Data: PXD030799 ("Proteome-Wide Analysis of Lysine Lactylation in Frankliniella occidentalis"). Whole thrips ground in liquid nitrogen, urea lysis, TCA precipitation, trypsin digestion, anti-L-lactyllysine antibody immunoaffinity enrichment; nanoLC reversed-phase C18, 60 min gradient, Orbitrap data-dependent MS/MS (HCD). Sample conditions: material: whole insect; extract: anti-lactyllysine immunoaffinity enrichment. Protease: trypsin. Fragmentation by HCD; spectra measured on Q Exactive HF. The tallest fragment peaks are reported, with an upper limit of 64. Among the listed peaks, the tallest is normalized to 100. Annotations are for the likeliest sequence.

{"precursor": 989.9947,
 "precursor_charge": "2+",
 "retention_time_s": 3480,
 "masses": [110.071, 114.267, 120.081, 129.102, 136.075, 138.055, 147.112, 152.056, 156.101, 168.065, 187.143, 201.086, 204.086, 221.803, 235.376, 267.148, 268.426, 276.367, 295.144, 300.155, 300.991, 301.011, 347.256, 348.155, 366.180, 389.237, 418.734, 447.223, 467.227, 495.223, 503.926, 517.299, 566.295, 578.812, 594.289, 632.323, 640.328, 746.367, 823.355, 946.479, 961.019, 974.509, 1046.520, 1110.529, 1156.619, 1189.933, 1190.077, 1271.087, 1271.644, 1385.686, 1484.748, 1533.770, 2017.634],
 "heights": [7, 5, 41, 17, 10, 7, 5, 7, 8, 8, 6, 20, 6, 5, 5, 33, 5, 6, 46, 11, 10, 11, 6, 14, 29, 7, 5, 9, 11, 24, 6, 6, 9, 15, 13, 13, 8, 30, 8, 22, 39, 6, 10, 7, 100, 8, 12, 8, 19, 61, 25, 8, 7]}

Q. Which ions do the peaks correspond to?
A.
y1 147.112
y3 389.237
y4 517.299
y5 632.323
y6 746.367
y7 946.479
y9 1156.619
y9++ 578.812
y10 1271.644
y11 1385.686
y12 1484.748
b2 295.144
b3 366.180
b4 495.223
b5 594.289
b7 823.355
y1-H2O 129.102
a2 267.148
a4 467.227
a5 566.295
internal-AE 201.086
internal-AEV 300.155
internal-FAE 348.155
internal-FAEV 447.223
internal-PLK[Lactyl]ND 640.328
immonium F 120.081

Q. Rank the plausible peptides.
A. FFAEVNDPLK[Lactyl]NDQLEK, 90%

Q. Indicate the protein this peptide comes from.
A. Very long-chain specific acyl-CoA dehydrogenase, mitochondrial (LOC113203933, A0A6J1S0V4, Frankliniella occidentalis), residues 94 to 109.

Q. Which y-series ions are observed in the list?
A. y1, y3, y4, y5, y6, y7, y9, y10, y11 and y12.

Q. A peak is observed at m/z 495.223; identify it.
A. Assignment for m/z 495.223: b4, i.e. the first 4 residues (FFAE), charge 1+.